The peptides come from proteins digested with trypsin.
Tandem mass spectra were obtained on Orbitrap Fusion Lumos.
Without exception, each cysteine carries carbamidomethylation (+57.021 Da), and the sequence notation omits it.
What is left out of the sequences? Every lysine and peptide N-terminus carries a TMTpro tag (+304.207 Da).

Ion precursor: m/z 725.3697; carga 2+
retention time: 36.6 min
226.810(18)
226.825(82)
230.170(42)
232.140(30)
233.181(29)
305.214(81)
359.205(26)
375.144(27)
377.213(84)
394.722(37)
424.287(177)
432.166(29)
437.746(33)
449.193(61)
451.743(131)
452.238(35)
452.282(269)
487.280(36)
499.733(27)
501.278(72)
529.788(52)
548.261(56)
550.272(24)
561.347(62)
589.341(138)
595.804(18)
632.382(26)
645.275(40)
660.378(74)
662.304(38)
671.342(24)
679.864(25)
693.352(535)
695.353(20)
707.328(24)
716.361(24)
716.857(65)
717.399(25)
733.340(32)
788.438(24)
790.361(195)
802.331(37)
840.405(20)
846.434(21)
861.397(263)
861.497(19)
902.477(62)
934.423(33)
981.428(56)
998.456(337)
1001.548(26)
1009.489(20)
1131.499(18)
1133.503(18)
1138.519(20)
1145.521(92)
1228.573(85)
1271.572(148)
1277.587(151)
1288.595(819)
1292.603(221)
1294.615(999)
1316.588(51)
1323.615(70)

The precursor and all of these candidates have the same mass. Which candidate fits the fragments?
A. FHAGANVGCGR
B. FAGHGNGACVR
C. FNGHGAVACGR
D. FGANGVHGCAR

Pick A, FHAGANVGCGR. Matched fragment ions of the b and y series: 20 for A, 5 for B, 5 for C and 3 for D.

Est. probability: 99%
Peak annotations: 232.140 is y2 | 305.214 is whole tag | 375.144 is y3-NH3 | 394.722 is b5^2 | 424.287 is a1 | 432.166 is y4-NH3 | 449.193 is y4 | 451.743 is b6^2 | 452.282 is b1 | 499.733 is y10^2 | 501.278 is b7^2 | 529.788 is b8^2 | 548.261 is y5 | 561.347 is a2 | 589.341 is b2 | 632.382 is a3 | 645.275 is y6-NH3 | 660.378 is b3 | 662.304 is y6 | 716.361 is parent-H2O^2 | 716.857 is parent-NH3^2 | 717.399 is b4 | 733.340 is y7 | 788.438 is b5 | 790.361 is y8 | 861.397 is y9 | 902.477 is b6 | 981.428 is y10-NH3 | 998.456 is y10 | 1001.548 is b7